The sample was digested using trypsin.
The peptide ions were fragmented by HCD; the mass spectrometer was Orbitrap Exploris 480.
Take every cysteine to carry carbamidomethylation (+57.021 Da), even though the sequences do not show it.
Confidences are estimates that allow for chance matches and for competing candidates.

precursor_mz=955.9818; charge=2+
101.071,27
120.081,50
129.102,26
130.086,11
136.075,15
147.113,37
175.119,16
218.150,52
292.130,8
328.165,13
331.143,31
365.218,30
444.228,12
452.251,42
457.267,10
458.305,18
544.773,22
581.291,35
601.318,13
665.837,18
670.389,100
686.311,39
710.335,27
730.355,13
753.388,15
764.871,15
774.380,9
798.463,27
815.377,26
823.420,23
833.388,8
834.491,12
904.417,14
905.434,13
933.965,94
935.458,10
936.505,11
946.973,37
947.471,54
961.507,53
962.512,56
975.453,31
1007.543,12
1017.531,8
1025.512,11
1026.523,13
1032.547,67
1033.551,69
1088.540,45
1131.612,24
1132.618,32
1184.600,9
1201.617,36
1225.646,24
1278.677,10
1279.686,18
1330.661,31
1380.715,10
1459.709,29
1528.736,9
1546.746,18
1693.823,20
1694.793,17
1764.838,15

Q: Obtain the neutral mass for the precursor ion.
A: Neutral mass: 1909.949 Da; formula: (m/z − 1.00728) × 2.

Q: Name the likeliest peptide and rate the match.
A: TPSREDFAALLEESFAK
ID confidence: secure, 99%

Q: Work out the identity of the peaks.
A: y1 at 147.113, y2 at 218.150, y3 at 365.218, y4 at 452.251, y5 at 581.291, y6 at 710.335, y7 at 823.420, y8 at 936.505, y9 at 1007.543, y11 at 1225.646, b6 at 686.311, b8 at 904.417, b9 at 975.453, b10 at 1088.540, b10++ at 544.773, b11 at 1201.617, b11++ at 601.318, b12 at 1330.661, b12++ at 665.837, b13 at 1459.709, b13++ at 730.355, b14 at 1546.746, b16 at 1764.838, y1-H2O at 129.102, y1-NH3 at 130.086, b11-NH3 at 1184.600, b14-H2O at 1528.736, b14-H2O++ at 764.871, parent-H2O++ at 946.973, parent-NH3++ at 947.471, imm. F at 120.081

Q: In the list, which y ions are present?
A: y1, y2, y3, y4, y5, y6, y7, y8, y9 and y11.

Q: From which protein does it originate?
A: 30S ribosomal protein S1 (rpsA, Q1MN58, Rhizobium johnstonii), residues 5 to 21; number of other genes with the same peptide: 2.